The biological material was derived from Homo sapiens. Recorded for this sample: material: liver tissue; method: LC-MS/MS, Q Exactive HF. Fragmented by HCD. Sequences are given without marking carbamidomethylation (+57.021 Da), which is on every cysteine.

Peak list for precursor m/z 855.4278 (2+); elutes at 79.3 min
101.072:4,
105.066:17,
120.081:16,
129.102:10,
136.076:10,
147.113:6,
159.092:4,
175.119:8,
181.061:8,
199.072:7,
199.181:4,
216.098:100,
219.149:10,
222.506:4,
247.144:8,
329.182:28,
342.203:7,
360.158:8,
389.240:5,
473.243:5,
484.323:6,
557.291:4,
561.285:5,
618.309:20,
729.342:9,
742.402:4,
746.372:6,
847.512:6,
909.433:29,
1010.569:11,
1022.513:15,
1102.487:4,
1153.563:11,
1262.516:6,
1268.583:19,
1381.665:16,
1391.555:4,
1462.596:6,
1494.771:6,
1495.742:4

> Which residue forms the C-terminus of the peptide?
K = lysine.

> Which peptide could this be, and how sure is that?
* SQILDMIYQGGDLEK (confident)

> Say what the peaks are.
* 147.113 = y1
* 389.240 = y3
* 561.285 = y5
* 618.309 = y6
* 746.372 = y7
* 909.433 = y8
* 1022.513 = y9
* 1153.563 = y10
* 1268.583 = y11
* 1381.665 = y12
* 216.098 = b2
* 329.182 = b3
* 557.291 = b5
* 129.102 = y1-18
* 729.342 = y7-17
* 199.072 = b2-17
* 342.203 = int ILD
* 360.158 = int LDM
* 473.243 = int ILDM
* 101.072 = imm. Q
* 136.076 = imm. Y